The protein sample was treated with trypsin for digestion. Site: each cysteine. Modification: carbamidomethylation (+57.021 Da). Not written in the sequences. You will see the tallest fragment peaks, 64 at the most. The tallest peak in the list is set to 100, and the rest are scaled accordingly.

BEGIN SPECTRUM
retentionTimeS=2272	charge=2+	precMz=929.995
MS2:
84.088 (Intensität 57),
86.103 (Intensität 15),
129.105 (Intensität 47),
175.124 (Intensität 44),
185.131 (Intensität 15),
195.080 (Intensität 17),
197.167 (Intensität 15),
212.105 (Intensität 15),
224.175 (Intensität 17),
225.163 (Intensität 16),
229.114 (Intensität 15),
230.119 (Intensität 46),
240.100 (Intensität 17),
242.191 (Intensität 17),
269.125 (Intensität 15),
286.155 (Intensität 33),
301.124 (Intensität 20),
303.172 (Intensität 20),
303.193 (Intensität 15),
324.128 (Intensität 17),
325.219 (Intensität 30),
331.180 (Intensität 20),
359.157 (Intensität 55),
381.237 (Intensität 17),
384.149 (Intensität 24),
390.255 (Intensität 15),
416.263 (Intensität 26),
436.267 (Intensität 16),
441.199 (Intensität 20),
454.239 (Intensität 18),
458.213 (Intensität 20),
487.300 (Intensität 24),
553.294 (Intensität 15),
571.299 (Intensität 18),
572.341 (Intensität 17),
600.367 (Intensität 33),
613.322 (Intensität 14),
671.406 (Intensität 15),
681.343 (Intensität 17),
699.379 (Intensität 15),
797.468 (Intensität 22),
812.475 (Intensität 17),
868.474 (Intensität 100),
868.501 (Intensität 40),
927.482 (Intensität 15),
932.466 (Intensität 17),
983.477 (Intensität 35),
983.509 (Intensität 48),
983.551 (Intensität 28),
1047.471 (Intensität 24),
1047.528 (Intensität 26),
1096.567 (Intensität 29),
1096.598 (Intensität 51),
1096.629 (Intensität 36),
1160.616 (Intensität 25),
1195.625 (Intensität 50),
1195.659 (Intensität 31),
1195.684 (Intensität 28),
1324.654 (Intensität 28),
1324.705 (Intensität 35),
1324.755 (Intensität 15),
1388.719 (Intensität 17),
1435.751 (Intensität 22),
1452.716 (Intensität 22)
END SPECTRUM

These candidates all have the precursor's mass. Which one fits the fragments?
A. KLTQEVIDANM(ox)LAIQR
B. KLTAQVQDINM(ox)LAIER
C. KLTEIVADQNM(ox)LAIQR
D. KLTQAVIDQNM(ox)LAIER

Answer: A, KLTQEVIDANM(ox)LAIQR. The number of matched b and y ions is 13 for A, 2 for B, 6 for C and 3 for D.

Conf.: almost certain
Assigned peaks: 175.124 y1, 303.172 y2, 416.263 y3, 487.300 y4, 600.367 y5, 932.466 y8, 1047.528 y9, 1160.616 y10, 1388.719 y12, 242.191 b2, 699.379 b6, 812.475 b7, 927.482 b8, 286.155 y2-NH3, 797.468 y7-CH4SO, 868.501 y8-CH4SO, 1096.598 y10-CH4SO, 1195.684 y11-CH4SO, 1324.705 y12-CH4SO, 224.175 b2-H2O, 225.163 b2-NH3, 325.219 b3-H2O, 1195.625 b11-CH4SO, 671.406 a6, 359.157 internal TQE